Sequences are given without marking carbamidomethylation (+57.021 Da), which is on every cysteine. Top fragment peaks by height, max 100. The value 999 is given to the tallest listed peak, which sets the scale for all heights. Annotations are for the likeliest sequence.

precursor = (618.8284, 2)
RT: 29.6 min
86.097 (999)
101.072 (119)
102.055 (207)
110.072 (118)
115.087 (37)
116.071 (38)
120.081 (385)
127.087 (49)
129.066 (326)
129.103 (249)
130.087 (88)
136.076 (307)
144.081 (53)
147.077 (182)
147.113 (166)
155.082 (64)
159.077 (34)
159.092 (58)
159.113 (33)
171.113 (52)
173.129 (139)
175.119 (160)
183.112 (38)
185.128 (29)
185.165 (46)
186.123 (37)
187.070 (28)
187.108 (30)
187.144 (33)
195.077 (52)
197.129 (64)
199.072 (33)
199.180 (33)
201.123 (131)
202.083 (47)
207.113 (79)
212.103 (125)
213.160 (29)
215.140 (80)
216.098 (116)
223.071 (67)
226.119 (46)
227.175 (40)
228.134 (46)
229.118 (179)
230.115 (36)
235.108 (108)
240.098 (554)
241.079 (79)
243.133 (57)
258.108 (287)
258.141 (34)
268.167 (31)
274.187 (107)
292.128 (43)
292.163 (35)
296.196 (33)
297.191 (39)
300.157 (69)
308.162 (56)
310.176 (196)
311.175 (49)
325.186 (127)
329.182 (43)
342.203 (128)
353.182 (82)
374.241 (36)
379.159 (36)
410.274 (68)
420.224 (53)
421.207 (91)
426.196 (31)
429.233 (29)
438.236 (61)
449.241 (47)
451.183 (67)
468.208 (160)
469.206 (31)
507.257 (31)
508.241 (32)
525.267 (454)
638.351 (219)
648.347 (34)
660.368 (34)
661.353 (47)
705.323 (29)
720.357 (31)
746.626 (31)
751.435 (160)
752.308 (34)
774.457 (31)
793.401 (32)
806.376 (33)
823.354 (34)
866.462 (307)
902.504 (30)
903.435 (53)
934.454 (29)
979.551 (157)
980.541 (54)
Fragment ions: 86.097 immonium L/I, 101.072 immonium Q, 102.055 a1, 129.103 y1-H2O, 130.087 y1-NH3, 136.076 immonium Y, 147.113 y1, 173.129 int IS-CO, 183.112 int IS-H2O, 199.180 int LI-CO, 201.123 int IS, 216.098 int SQ, 227.175 int LI, 229.118 int ID, 230.115 a2, 240.098 b2-H2O, 241.079 b2-NH3, 258.108 b2, 292.128 int QY, 292.163 y2-H2O, 310.176 y2, 329.182 int ISQ, 342.203 int IDL, 353.182 b3-H2O, 379.159 int SQY, 420.224 y3-H2O, 421.207 y3-NH3, 429.233 int DLIS, 438.236 y3, 468.208 b4-H2O, 507.257 y4-H2O, 508.241 y4-NH3, 525.267 y4, 638.351 y5, 751.435 y6, 866.462 y7, 979.551 y8
Proposed peptide: EQIDLISQYK (prob. 99%)
Mods: none | Theoretical neutral mass: 1235.6398 Da | Mass error: +2.0 ppm | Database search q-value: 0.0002 | Protein match: Uncharacterized protein (BN1205_097440, B9PIK4) | Taxon: Toxoplasma gondii

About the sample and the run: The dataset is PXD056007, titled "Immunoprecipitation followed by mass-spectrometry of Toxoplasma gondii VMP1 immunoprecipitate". The origin of the sample is Toxoplasma gondii RH. The sample: strain: RH TIR1; material: tachyzoites grown in human foreskin fibroblasts; genotype: VMP1 auxin-inducible degron, HA-tagged; treatment: no auxin (IAA); time: 48 h post-infection; extract: anti-HA immunoprecipitate. The digest was prepared with trypsin. Instrument: Q Exactive HF, HCD.